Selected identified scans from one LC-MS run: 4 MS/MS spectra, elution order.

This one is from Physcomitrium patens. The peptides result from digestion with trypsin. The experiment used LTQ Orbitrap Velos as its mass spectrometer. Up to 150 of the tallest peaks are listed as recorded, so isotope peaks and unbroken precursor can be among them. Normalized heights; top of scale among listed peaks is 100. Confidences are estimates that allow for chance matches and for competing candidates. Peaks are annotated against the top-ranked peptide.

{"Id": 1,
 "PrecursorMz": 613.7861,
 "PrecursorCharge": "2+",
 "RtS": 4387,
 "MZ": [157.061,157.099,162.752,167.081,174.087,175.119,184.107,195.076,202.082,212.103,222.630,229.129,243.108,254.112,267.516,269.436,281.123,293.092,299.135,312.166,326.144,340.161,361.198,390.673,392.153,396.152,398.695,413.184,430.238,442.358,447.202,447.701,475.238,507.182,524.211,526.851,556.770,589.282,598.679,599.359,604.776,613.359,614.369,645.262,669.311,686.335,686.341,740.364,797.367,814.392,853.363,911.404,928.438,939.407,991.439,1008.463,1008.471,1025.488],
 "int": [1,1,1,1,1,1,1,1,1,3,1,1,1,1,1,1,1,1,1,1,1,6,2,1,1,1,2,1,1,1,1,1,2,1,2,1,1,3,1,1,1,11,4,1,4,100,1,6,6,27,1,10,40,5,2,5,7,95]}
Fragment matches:
175.119	y1 +R
361.198	y2 +W
475.238	y3 +N
589.282	y4 +N
686.335	y5 +P
814.392	y6 +Q
928.438	y7 +N
1025.488	y8 +P
202.082	b2 +NS
299.135	b3 +P
669.311	y5-NH3
797.367	y6-NH3
911.404	y7-NH3
1008.463	y8-NH3
281.123	b3-H2O
396.152	b4-NH3
524.211	b5-NH3
174.087	a2
604.776	prec-H2O++
184.107	internal PN-CO
212.103	internal PN
243.108	internal NQ
326.144	internal PNN
340.161	internal PNQ
Rank 1: NSPNQPNNWR, 99%
Precursor error: -1.0 ppm
Bonds covered: 8 of 9
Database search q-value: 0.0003
Residues the ladder does not order: N1-S2

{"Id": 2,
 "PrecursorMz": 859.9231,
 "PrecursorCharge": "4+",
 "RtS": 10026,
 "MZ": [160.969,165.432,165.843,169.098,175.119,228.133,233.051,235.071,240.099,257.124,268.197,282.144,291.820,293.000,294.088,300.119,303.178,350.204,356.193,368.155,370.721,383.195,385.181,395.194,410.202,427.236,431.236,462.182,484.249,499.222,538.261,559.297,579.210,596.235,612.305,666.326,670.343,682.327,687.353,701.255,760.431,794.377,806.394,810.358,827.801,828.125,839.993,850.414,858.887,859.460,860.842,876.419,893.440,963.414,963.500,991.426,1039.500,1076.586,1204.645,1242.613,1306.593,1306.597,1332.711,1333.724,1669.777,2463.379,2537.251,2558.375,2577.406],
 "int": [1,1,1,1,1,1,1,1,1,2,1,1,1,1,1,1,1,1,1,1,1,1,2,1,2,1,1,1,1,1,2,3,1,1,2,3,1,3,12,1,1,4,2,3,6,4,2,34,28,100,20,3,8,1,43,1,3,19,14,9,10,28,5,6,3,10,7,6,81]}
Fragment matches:
175.119	y1 +R
303.178	y2 +Q
431.236	y3 +Q
559.297	y4 +Q
687.353	y5 +Q
850.414	y6 +Y
963.500	y7 +L
1076.586	y8 +I
1204.645	y9 +Q
1332.711	y10 +Q
282.144	b3 +(-17.03)-QAV
410.202	b4 +Q
538.261	b5 +Q
666.326	b6 +Q
794.377	b7 +Q
893.440	b8 +V
876.419	b8-NH3
228.133	internal VQ
257.124	internal QQ
356.193	internal VQQ
385.181	internal QQQ
484.249	internal VQQQ
499.222	internal QQQN
1333.724	y10 iso1
Rank 1: (-17.03)-QAVQQQQVSQQQQQNNQQQQILYQQQQR, 99%
Precursor error: +0.1 ppm
Bonds covered: 16 of 27
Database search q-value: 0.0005
Source protein: Mediator complex subunit 15 KIX domain-containing protein (LOC112277898, A0A2K1ID30)
Protein positions: 198-225
Residues the ladder does not order: Q1-V3, S9-Q18

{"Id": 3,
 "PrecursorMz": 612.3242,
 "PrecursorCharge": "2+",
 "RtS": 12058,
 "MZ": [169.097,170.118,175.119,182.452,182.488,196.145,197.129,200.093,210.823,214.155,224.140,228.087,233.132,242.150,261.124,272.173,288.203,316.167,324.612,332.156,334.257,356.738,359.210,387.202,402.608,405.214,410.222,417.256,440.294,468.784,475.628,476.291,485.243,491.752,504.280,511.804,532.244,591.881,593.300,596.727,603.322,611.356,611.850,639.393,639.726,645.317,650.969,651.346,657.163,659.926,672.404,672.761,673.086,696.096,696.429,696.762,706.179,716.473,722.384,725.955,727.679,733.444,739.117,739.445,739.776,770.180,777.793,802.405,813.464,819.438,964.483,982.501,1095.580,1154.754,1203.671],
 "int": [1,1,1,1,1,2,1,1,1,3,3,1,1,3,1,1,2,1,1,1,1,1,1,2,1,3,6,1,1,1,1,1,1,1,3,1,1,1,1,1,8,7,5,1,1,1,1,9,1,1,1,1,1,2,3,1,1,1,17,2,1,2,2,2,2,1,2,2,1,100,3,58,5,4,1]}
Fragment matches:
175.119	y1 +R
288.203	y2 +I
504.280	y4 +SE
651.346	y5 +F
722.384	y6 +A
819.438	y7 +P
410.222	y7++
982.501	y8 +Y
491.752	y8++
1095.580	y9 +L
242.150	b2 +QL
405.214	b3 +Y
802.405	y7-NH3
964.483	y8-H2O
224.140	b2-H2O
387.202	b3-H2O
485.243	b4-NH3
214.155	a2
603.322	prec-H2O++
169.097	internal PA
261.124	internal YP
316.167	internal PAF
532.244	internal PAFSE
Rank 1: QLYPAFSEIR, 99%
Precursor error: -0.6 ppm
Bonds covered: 8 of 9
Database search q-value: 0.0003
Source protein: Malic enzyme (PHYPA_010488, A0A2K1KC11)
Protein positions: 538-547
Residues the ladder does not order: S7-E8

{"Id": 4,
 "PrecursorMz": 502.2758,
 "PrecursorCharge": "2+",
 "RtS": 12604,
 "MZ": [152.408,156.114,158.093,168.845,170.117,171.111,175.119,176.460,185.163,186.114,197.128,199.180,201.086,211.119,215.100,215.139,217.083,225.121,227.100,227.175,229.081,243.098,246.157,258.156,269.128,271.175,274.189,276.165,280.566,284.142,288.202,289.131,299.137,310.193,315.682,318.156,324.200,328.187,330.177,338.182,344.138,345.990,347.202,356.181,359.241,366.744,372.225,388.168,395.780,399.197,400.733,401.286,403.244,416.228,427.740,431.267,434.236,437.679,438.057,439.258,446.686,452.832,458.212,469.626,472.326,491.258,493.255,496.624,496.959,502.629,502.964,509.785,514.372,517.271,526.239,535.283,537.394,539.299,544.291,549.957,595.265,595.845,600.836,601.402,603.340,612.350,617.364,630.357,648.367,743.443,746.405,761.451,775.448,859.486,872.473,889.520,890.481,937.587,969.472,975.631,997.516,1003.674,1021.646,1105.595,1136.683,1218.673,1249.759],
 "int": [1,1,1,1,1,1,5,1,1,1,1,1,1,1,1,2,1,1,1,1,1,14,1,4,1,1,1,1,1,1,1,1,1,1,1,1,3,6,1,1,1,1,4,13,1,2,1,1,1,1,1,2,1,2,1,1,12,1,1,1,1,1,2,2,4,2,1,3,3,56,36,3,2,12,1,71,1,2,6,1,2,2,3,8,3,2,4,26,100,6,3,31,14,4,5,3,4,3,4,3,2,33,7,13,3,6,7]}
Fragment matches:
175.119	y1 +R
276.165	y2 +T
347.202	y3 +A
434.236	y4 +S
535.283	y5 +T
648.367	y6 +L
761.451	y7 +I
243.098	b2 +(+42.01)-AE
356.181	b3 +I
158.093	y1-NH3
258.156	y2-H2O
330.177	y3-NH3
416.228	y4-H2O
517.271	y5-H2O
630.357	y6-H2O
315.682	y6-H2O++
743.443	y7-H2O
372.225	y7-H2O++
215.100	a2
328.187	a3
197.128	internal LT-H2O
199.180	internal IL-CO
215.139	internal LT
227.175	internal IL
Rank 1: (+42.01)-AEILTSATR, 99%
Precursor error: +2.5 ppm
Bonds covered: 7 of 8
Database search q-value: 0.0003
Source protein: NADP-dependent oxidoreductase domain-containing protein (LOC112283486, A0A7I4EC04)
Protein positions: 16-24
Residues the ladder does not order: A1-E2